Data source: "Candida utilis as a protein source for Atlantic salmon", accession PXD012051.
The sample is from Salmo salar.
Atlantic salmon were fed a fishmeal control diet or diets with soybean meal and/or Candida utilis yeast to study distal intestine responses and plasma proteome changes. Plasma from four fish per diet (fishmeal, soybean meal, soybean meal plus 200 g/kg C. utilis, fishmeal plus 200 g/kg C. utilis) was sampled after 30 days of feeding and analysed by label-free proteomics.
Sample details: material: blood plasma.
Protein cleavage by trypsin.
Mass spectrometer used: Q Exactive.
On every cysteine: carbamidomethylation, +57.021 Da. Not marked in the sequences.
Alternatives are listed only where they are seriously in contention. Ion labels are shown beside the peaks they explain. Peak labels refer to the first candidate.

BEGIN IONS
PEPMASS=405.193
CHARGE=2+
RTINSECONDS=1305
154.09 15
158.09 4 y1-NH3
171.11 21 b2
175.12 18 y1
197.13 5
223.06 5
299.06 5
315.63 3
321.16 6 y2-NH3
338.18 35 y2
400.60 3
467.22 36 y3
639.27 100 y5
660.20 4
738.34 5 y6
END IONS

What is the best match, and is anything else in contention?
AVGDEYR
Posterior probability: 0.99